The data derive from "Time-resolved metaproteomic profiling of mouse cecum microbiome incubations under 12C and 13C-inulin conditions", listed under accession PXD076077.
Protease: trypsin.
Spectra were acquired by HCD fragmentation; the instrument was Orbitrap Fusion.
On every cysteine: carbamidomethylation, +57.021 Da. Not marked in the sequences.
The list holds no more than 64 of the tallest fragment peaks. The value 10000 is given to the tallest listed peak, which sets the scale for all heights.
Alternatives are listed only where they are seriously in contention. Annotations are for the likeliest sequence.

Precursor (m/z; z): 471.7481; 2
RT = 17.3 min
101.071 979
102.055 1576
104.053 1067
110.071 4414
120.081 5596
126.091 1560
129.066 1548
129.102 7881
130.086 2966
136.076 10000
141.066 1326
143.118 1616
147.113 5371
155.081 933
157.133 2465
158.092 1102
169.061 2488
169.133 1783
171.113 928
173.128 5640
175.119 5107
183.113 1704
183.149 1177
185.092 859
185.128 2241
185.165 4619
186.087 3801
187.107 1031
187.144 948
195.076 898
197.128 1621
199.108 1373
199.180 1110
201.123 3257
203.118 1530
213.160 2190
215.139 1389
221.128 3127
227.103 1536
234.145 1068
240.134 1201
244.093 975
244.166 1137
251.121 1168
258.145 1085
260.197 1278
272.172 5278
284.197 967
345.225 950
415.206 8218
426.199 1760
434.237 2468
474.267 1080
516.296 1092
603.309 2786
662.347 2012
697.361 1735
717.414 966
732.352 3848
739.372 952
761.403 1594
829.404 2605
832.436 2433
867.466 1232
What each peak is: y_1 = 175.119, y_3 = 345.225, y_4 = 474.267, y_5 = 603.309, y_6 = 732.352, y_7 = 829.404, y_7++ = 415.206, y_1-NH3 = 158.092, a_2 = 183.149, imm E = 102.055
Rank 1: LPEEEGLR (high)
Modified residues: none
Chemical formula: C40H67N11O15
Monoisotopic mass: 941.4818 Da
Bonds covered: 6 of 7
Precursor neutral mass: 941.482 Da
Order not shown by the fragments: G6-L7